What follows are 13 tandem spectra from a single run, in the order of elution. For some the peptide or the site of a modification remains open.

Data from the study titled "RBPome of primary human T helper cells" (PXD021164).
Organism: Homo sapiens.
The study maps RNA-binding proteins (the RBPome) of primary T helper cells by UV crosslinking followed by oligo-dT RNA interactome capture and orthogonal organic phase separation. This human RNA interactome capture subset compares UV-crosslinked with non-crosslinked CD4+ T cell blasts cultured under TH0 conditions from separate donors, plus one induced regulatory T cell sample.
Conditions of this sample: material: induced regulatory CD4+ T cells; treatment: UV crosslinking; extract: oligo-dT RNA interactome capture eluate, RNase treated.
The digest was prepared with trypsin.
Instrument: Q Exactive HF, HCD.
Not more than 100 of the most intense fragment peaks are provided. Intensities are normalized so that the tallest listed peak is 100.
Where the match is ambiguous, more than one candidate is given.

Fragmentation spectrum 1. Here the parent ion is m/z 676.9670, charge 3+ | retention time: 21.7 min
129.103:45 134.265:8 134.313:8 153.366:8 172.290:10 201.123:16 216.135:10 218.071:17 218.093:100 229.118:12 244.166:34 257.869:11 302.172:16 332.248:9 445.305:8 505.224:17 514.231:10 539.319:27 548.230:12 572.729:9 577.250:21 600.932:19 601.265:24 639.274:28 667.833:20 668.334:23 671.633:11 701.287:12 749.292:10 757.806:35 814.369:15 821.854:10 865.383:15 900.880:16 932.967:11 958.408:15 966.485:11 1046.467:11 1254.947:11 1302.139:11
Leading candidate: IDASKNEEDEGH[Carbamidomethyl]SNSSPR
ID confidence: very low, 30%
Next best: IDASKNEEDE[Carbamidomethyl]GHSNSSPR (very low, 5%); something unlisted (medium, 65%)
The doubt is over which residue is modified.
Measured neutral mass: 2027.879 Da
Peak identities for the first candidate: 201.12: a2, 229.12: b2, 505.22: y9-H2O++, 514.23: y9++, 577.25: y15+++, 600.93: y16+++, 601.27: y16+++ isotope, 639.27: y17+++, 749.29: y13-NH3++, 757.81: y13++, 821.85: y14++, 865.38: y15++, 900.88: y16++, 958.41: y17++

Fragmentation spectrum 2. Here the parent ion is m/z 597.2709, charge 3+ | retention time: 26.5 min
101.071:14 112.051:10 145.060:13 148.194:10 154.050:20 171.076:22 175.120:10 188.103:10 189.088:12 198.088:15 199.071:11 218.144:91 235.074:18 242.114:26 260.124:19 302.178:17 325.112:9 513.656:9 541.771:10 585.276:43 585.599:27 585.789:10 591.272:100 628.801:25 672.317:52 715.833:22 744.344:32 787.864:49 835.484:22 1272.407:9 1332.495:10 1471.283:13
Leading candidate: QSSGSSSSGFGASR[Methyl]GSSSR
ID confidence: very low, 35%
Next best: something unlisted (medium, 65%)
Measured neutral mass: 1788.791 Da
Peak identities: 101.07: a1, 145.06: SG internal, 175.12: y1, 188.10: a2, 198.09: b2-H2O, 199.07: b2-NH3, 541.77: y11++, 591.27: p-H2O+++, 628.80: y13++, 672.32: y14++, 715.83: y15++, 744.34: y16++, 787.86: y17++

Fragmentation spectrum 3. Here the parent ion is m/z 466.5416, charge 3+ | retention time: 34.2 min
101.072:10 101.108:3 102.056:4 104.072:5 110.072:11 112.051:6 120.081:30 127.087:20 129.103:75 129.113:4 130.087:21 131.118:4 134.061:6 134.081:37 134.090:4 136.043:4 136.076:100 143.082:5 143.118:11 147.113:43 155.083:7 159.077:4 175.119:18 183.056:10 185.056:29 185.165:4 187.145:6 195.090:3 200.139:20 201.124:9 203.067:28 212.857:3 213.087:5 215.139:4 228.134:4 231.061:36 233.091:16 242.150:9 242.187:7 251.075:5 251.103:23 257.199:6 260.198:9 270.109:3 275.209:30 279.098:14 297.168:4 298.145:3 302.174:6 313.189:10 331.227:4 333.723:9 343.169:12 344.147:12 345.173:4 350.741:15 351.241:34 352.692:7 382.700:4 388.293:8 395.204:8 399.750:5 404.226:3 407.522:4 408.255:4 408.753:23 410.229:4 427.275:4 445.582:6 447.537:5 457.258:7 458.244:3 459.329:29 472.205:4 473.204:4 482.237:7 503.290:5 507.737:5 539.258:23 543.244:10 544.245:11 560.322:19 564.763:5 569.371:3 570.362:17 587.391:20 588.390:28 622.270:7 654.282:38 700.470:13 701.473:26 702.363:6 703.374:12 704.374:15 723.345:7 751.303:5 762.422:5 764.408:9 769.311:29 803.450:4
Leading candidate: GPDNSM[Dioxidation]GFGAERK
ID confidence: low, 40%
Next best: something unlisted (low, 60%)
Measured neutral mass: 1396.603 Da
Peak identities: 101.11: immonium K, 102.06: immonium E, 120.08: immonium F, 127.09: a2, 129.10: y1-H2O, 129.11: immonium R, 130.09: y1-NH3, 147.11: y1, 155.08: b2, 270.11: b3, 382.70: y7++, 447.54: y12+++, 503.29: y4, 507.74: y9++, 560.32: y5, 564.76: y10++, 622.27: y11++, 764.41: y7

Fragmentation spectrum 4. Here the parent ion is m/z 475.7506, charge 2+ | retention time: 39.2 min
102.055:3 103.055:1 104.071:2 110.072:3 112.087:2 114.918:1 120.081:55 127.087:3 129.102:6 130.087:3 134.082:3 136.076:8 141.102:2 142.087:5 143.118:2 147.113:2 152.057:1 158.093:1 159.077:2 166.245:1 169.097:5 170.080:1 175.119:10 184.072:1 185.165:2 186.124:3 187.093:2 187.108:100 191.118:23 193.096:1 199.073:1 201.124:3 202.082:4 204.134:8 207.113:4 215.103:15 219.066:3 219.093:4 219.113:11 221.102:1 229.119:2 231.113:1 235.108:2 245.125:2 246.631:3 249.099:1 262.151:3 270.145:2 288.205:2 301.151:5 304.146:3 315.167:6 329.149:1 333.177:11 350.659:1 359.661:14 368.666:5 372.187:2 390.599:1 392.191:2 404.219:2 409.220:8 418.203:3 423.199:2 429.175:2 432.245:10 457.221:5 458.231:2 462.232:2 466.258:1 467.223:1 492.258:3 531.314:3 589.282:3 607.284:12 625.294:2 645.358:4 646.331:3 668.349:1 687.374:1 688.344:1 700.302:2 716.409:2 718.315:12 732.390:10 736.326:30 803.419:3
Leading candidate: FASNVVE[Carbamidomethyl]K
ID confidence: medium, 75%
Next best: something unlisted (very low, 25%)
Measured neutral mass: 949.487 Da
Peak identities: 120.08: immonium F, 129.10: y1-H2O, 130.09: y1-NH3, 147.11: y1, 191.12: a2, 219.11: b2, 301.15: SNV internal, 315.17: y2-H2O, 333.18: y2, 372.19: ASNV internal, 432.25: y3, 531.31: y4, 645.36: y5, 732.39: y6, 803.42: y7

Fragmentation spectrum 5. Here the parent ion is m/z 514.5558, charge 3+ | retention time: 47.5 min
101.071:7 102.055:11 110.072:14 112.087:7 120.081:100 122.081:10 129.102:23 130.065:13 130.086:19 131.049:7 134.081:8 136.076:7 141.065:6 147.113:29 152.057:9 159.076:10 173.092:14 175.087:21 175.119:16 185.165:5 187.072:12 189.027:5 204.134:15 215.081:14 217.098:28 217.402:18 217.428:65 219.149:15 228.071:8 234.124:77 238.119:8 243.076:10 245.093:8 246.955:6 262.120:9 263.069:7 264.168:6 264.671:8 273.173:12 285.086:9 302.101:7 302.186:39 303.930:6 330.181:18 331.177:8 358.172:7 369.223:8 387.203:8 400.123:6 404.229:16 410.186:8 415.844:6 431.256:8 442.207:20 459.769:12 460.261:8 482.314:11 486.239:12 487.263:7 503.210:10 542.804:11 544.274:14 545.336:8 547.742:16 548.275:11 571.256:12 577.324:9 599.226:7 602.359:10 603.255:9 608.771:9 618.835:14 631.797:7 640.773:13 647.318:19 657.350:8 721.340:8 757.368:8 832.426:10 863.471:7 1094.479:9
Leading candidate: NFGEDM[Oxidation]D[Carbamidomethyl]DERLK
ID confidence: very low, 15%
Next best: NFGEDM[Oxidation]DD[Carbamidomethyl]ERLK (very low, 15%); NFGEDM[Oxidation]DDE[Carbamidomethyl]RLK (very low, 5%); something unlisted (medium, 65%)
The doubt is over which residue is modified.
Measured neutral mass: 1540.646 Da
Peak identities for the first candidate: 102.06: immonium E, 112.09: immonium R-NH3, 120.08: immonium F, 129.10: y1-H2O, 130.09: y1-NH3, 147.11: y1, 234.12: a2, 245.09: b2-NH3, 262.12: b2, 264.17: y4-H2O++, 273.17: y4++, 302.10: GED internal, 545.34: y4, 547.74: y8++, 603.26: y9-H2O++, 608.77: y10-CH4SO++, 640.77: y10++, 832.43: y6, 1094.48: y8

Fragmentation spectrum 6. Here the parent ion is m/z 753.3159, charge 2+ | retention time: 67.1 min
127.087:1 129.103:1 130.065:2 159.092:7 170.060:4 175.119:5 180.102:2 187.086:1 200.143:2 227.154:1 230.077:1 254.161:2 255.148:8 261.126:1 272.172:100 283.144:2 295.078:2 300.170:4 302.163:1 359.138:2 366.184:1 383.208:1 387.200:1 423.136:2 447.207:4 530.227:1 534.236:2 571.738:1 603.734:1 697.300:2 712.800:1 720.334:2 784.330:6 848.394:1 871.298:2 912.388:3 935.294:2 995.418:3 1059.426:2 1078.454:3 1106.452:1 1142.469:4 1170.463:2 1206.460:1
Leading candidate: WLMM[Dioxidation]QSYM[Oxidation]DPR
ID confidence: low, 50%
Next best: WLM[Dioxidation]MQSYM[Oxidation]DPR (low, 40%)
The doubt is over which residue is modified.
Measured neutral mass: 1504.617 Da
Peak identities for the first candidate: 159.09: immonium W, 175.12: y1, 254.16: y2-H2O, 255.15: y2-NH3, 272.17: y2, 295.08: MM[Dioxidation] internal, 300.17: b2, 387.20: y3, 423.14: MM[Dioxidation]Q internal, 534.24: y4, 571.74: y9-CH4SO++, 603.73: y9++, 697.30: y5, 720.33: y6-CH4SO, 784.33: y6, 848.39: y7-CH4SO, 912.39: y7, 1142.47: y9-CH4SO, 1170.46: b9-CH4SO, 1206.46: y9

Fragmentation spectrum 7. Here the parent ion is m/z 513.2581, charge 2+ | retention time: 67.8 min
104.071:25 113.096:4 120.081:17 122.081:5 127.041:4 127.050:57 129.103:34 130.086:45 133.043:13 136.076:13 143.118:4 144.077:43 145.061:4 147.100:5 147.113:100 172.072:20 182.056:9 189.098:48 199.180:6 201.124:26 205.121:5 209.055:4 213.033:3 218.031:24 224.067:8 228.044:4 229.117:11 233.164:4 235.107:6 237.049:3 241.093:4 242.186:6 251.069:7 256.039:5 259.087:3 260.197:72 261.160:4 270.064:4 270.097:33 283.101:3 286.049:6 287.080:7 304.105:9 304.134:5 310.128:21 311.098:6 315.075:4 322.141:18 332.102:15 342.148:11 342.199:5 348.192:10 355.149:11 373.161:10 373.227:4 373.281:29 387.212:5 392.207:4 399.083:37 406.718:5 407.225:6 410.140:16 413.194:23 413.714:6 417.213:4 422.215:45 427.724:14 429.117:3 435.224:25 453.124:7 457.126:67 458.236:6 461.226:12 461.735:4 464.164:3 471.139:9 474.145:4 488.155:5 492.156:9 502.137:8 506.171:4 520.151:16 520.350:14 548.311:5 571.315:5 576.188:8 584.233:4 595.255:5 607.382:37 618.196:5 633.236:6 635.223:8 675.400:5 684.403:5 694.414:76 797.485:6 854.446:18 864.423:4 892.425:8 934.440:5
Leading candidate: [Carbamidomethyl]-NC[Carbamidomethyl]SSFLIK
ID confidence: fairly high, 90%
Calculated mass: 1024.5012 Da
Measured neutral mass: 1024.502 Da
Order not shown by the fragments: none
Peak identities: 120.08: immonium F, 129.10: y1-H2O, 130.09: y1-NH3, 133.04: immonium C(cam), 144.08: a1, 147.11: y1, 172.07: b1, 242.19: y2-H2O, 260.20: y2, 304.11: a2, 315.08: b2-NH3, 322.14: SSF internal, 332.10: b2, 348.19: SFL internal, 373.28: y3, 427.72: y7++, 435.22: SSFL internal, 488.16: b4-H2O, 506.17: b4, 520.35: y4, 607.38: y5, 635.22: b5-H2O, 694.41: y6, 854.45: y7

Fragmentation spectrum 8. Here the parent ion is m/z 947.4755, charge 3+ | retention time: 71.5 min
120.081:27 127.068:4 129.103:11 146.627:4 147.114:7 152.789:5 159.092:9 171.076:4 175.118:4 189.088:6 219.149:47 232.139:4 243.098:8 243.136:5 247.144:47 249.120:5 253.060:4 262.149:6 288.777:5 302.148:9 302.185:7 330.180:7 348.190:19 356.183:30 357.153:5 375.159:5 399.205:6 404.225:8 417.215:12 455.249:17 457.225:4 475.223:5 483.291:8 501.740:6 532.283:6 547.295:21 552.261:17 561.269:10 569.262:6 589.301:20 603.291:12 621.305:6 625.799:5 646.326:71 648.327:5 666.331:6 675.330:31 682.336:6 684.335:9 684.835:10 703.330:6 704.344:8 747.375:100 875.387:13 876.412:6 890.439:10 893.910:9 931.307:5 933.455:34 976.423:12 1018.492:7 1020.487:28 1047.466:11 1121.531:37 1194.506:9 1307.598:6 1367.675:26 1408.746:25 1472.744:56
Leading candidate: FVTSTSDHFVEGQTVAAKVTNVDEEK picked at isotope +2
ID confidence: medium, 75%
Next best: something unlisted (very low, 25%)
Measured neutral mass: 2839.405 Da (M+2 peak)
Peak identities: 120.08: immonium F, 129.10: y1-H2O, 147.11: y1, 219.15: a2, 247.14: b2, 330.18: b3-H2O, 348.19: b3, 417.22: b4-H2O, 552.26: b10-H2O++, 561.27: b10++, 625.80: b11++, 875.39: b8, 933.46: y8, 1121.53: b10, 1307.60: b12

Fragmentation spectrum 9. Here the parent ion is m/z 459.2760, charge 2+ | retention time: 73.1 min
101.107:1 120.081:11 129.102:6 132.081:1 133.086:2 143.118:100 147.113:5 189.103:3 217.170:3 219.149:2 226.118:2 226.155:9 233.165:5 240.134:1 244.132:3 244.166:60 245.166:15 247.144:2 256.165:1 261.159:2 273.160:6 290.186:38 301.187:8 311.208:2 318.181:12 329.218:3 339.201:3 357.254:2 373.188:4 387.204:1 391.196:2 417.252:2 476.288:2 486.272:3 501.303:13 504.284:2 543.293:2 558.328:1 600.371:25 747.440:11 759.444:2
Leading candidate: [Carbamidomethyl]-LFVGSIPK
ID confidence: medium, 75%
Next best: something unlisted (very low, 25%)
Measured neutral mass: 916.537 Da
Peak identities: 101.11: immonium K, 120.08: immonium F, 129.10: y1-H2O, 143.12: a1, 147.11: y1, 219.15: FV-CO internal, 226.12: VGS-H2O internal, 226.16: y2-H2O, 244.13: VGS internal, 244.17: y2, 247.14: FV internal, 290.19: a2, 318.18: b2, 391.20: FVGS internal, 417.25: b3, 501.30: y5, 543.29: b5-H2O, 600.37: y6, 747.44: y7

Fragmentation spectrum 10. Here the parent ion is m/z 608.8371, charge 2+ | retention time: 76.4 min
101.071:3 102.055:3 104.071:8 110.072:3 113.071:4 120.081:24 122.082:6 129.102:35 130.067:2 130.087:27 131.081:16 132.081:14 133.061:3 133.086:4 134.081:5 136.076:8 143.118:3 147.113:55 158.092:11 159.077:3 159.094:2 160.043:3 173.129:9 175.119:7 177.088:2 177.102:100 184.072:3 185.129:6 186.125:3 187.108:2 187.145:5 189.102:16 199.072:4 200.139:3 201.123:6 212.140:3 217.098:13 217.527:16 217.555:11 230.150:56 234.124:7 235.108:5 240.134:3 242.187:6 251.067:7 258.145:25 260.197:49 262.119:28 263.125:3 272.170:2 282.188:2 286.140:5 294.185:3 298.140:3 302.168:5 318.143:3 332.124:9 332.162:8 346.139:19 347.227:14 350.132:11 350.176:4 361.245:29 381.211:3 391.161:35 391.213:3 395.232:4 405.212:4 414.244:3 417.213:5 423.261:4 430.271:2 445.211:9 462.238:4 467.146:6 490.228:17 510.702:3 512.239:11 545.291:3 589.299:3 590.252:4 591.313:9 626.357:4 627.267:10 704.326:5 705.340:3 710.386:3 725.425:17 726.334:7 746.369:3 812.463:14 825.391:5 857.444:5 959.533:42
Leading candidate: [Carbamidomethyl]-TVFSPTLPAAR
ID confidence: medium, 65%
Next best: something unlisted (very low, 35%)
Measured neutral mass: 1215.660 Da
Peak identities: 120.08: immonium F, 131.08: a1, 158.09: y1-NH3, 159.08: b1, 159.09: y1-NH3 isotope, 175.12: y1, 230.15: a2, 240.13: b2-H2O, 258.15: b2, 286.14: SPT internal, 332.16: FSP internal, 405.21: b3, 414.24: y4, 589.30: b5, 725.43: y7, 812.46: y8, 959.53: y9

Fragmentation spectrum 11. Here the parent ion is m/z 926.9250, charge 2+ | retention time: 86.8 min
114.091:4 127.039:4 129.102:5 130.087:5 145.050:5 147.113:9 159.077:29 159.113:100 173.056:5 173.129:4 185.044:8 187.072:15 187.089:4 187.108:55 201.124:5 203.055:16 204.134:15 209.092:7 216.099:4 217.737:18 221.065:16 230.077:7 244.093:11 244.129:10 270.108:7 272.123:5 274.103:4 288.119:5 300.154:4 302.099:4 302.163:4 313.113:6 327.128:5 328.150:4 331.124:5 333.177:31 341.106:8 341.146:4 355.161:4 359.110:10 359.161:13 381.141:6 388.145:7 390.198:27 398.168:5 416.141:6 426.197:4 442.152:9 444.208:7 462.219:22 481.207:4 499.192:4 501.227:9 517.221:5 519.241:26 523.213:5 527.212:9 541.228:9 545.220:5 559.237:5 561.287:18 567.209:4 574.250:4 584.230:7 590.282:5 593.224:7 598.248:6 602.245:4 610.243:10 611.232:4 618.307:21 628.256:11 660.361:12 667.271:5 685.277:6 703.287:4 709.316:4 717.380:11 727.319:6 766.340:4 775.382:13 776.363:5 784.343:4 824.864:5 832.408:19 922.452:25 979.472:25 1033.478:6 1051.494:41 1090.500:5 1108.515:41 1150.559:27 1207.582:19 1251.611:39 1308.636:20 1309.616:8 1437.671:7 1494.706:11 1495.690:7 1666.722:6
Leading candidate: SVGDGE[Carbamidomethyl]TVEFDVVEGEK
ID confidence: low, 40%
Next best: SVGDGETVEFDVVEGE[Carbamidomethyl]K (very low, 20%); SVGDGETVE[Carbamidomethyl]FDVVEGEK (very low, 5%); something unlisted (very low, 35%)
The doubt is over which residue is modified.
Measured neutral mass: 1851.835 Da
Peak identities for the first candidate: 129.10: y1-H2O, 130.09: y1-NH3, 147.11: y1, 159.08: EG-CO internal, 159.11: a2, 173.06: GD internal, 173.13: TV-CO internal, 187.07: EG internal, 187.11: b2, 201.12: TV internal, 216.10: GE[Carbamidomethyl]-CO internal, 230.08: GDG internal, 244.09: GE[Carbamidomethyl] internal, 244.13: b3, 270.11: E[Carbamidomethyl]T-H2O internal, 272.12: VGD internal, 288.12: E[Carbamidomethyl]T internal, 333.18: y3, 341.15: b4-H2O, 359.16: b4, 398.17: b5-H2O, 416.14: GDGE[Carbamidomethyl] internal, 444.21: y4-H2O, 462.22: y4, 561.29: y5, 574.25: a6, 584.23: b6-H2O, 602.25: b6, 660.36: y6, 685.28: b7-H2O, 703.29: b7, 775.38: y7, 784.34: b8-H2O, 824.86: y15-H2O++, 922.45: y8, 1033.48: y9-H2O, 1051.49: y9, 1150.56: y10, 1251.61: y11, 1437.67: y12, 1494.71: y13

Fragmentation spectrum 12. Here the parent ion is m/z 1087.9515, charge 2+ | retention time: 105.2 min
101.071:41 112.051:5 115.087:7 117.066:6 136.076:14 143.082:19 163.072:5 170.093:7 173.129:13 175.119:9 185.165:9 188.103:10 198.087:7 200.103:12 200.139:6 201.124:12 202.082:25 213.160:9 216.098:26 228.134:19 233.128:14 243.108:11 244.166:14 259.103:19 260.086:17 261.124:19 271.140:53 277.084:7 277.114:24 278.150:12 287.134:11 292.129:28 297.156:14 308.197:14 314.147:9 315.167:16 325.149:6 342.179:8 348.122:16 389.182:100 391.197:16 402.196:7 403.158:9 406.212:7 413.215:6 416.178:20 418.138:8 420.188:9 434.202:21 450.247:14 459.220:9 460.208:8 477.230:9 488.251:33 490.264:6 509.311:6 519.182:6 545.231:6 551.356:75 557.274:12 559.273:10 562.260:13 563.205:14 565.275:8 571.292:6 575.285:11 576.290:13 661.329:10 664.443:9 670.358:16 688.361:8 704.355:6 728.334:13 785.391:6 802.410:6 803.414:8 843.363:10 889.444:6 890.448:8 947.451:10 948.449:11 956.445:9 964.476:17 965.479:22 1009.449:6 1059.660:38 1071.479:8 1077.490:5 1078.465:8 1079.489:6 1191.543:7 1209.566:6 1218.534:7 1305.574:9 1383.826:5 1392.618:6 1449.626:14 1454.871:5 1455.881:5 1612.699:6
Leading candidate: [Carbamidomethyl]-SAAEM[Oxidation]YGSSFDLDYDFQR
ID confidence: medium, 75%
Next best: something unlisted (very low, 25%)
Measured neutral mass: 2173.888 Da
Peak identities: 101.07: immonium Q, 117.07: a1, 136.08: immonium Y, 175.12: y1, 188.10: a2, 198.09: b2-H2O, 216.10: b2, 287.13: b3, 416.18: b4, 450.25: y3, 565.28: y4, 728.33: y5, 843.36: y6, 956.45: y7, 1071.48: y8, 1218.53: y9, 1305.57: y10, 1392.62: y11, 1449.63: y12, 1612.70: y13

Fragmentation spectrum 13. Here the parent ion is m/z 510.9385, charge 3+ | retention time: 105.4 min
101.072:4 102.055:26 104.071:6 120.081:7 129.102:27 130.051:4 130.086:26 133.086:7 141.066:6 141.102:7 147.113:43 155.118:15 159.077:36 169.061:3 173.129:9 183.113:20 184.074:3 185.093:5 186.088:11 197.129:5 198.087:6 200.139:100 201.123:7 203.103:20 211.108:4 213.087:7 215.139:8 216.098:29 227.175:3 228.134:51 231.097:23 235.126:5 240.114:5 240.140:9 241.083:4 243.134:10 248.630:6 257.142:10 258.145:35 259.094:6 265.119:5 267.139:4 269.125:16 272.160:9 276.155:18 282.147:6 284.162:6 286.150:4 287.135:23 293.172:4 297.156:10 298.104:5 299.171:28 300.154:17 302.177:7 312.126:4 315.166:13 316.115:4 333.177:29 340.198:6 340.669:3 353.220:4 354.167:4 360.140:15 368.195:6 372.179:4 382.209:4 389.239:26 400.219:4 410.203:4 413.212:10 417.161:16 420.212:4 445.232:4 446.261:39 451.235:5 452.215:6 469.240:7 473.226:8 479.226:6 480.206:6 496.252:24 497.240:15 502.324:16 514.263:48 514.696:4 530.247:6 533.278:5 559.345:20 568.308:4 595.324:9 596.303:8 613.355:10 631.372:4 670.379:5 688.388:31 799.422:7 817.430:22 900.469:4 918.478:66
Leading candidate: NLANTVTEEILE[Carbamidomethyl]K
ID confidence: low, 45%
Next best: NLANTVTEE[Carbamidomethyl]ILEK (very low, 25%); something unlisted (very low, 30%)
The doubt is over which residue is modified.
Measured neutral mass: 1529.794 Da
Peak identities for the first candidate: 102.06: immonium E, 129.10: y1-H2O, 130.09: y1-NH3, 147.11: y1, 173.13: TV-CO internal, 183.11: TV-H2O internal, 186.09: AN internal, 198.09: NT-H2O internal, 200.14: a2, 201.12: TV internal, 203.10: TE-CO internal, 211.11: b2-NH3, 213.09: TE-H2O internal, 215.14: EI-CO internal, 216.10: NT internal, 227.18: IL internal, 228.13: b2, 231.10: TE internal, 241.08: EE-H2O internal, 243.13: EI internal, 259.09: EE internal, 269.13: ANT-H2O internal, 272.16: LE[Carbamidomethyl]-CO internal, 282.15: b3-NH3, 287.14: ANT internal, 299.17: b3, 300.15: LE[Carbamidomethyl] internal, 315.17: y2-H2O, 333.18: y2, 354.17: EEI-H2O internal, 360.14: TEE internal, 372.18: EEI internal, 400.22: LANT internal, 413.21: b4, 446.26: y3, 473.23: TEEI internal, 496.25: b5-H2O, 497.24: b5-NH3, 514.26: b5, 559.35: y4, 595.32: b6-H2O, 596.30: b6-NH3, 670.38: y5-H2O, 688.39: y5, 799.42: y6-H2O, 817.43: y6, 900.47: y7-H2O, 918.48: y7